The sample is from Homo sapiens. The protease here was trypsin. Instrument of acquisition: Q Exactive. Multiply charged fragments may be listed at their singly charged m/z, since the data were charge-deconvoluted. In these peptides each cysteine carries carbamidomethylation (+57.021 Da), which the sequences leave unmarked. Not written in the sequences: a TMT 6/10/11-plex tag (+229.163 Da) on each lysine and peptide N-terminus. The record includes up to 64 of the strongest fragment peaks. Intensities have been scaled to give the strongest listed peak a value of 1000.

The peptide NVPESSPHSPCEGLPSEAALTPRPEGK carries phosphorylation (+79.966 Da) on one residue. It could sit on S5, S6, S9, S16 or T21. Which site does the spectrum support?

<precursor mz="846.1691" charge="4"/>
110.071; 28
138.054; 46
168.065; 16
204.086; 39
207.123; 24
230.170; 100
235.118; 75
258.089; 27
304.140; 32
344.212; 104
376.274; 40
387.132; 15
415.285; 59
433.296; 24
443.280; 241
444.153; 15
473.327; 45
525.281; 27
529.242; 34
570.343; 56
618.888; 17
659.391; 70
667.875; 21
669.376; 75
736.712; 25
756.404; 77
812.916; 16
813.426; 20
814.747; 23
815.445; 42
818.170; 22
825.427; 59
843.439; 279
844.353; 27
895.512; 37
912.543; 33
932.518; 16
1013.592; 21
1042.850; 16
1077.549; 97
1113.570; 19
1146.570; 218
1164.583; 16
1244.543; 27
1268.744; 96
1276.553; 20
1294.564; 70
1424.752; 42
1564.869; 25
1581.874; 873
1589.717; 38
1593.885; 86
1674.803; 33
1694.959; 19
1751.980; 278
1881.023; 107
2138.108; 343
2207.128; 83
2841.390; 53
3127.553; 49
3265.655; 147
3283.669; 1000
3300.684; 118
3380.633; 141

Modification site S9, peptide NVPESSPHS[Phospho]PCEGLPSEAALTPRPEGK. Fits S9, not S6: b(6) at 843.439 and b(8) at 1077.549. For b(5) at 756.404, b(6) at 843.439 and b(8) at 1077.549, S9 gives a match and placement on S5 gives none. Modification at S9 explains y(13) at 1581.874, y(15) at 1751.980 and y(18) at 2138.108; modification at S16 does not.

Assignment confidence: 0.99
Fragment ions: 1581.874 [y(13)], 2138.108 [y(18)], 843.439 [b(6)], 1751.980 [y(15)], 443.280 [b(2)], 1146.570 [b(9)-H3PO4], 1881.023 [y(16)], 344.212 [b(1)], 230.170 [intact tag], 1077.549 [b(8)], 1268.744 [y(10)], 2207.128 [y(19)-H3PO4], 756.404 [b(5)], 669.376 [b(4)], 235.118 [internal PH], 659.391 [y(4)], 415.285 [a(2)], 825.427 [b(6)-H2O], 2841.390 [y(25)-H3PO4], 815.445 [a(6)], 376.274 [y(1)], 1589.717 [b(13)-H3PO4], 895.512 [y(6)-NH3], 912.543 [y(6)], 110.071 [Imm-H], 1244.543 [b(9)], 258.089 [internal PC], 844.353 [b(13)²⁺], 433.296 [y(2)], 207.123 [internal PH-CO], 1013.592 [y(7)], 1694.959 [y(14)], 387.132 [internal PCE], 444.153 [internal PCEG]